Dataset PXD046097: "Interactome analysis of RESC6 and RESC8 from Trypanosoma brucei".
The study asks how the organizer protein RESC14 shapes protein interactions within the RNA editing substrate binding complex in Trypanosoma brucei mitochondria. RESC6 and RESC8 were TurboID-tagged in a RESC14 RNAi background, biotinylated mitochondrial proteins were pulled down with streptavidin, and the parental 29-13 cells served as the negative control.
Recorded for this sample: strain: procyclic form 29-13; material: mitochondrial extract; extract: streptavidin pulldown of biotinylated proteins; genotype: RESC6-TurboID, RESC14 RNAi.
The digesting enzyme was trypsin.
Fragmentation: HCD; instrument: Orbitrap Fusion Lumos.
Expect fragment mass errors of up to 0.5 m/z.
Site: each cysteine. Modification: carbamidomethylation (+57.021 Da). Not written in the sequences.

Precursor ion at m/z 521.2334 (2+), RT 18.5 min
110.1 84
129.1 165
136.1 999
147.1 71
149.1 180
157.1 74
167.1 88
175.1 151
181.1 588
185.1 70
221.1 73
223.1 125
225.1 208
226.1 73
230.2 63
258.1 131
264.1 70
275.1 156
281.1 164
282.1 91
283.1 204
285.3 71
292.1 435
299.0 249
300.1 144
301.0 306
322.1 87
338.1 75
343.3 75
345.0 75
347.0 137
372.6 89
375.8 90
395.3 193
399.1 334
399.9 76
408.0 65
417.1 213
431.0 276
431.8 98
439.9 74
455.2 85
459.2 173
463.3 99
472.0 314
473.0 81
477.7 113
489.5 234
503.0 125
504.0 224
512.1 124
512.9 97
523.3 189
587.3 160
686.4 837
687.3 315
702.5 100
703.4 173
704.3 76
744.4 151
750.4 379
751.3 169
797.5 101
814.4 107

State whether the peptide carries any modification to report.
Yes, oxidation on M6.

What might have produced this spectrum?
YQYQHM(+15.99)R
Match confidence: confident, 99%

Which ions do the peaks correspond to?
| m/z | ion |
|---|---|
| 110.1 | imm(H) |
| 157.1 | y1-H2O |
| 175.1 | y1 |
| 264.1 | a2 |
| 275.1 | b2-NH3 |
| 292.1 | b2 |
| 322.1 | y2 |
| 375.8 | y5++ |
| 439.9 | y6++ |
| 455.2 | b3 |
| 459.2 | y3 |
| 512.1 | precursor-H2O++ |
| 587.3 | y4 |
| 750.4 | y5 |
| 751.3 | y5 isotope |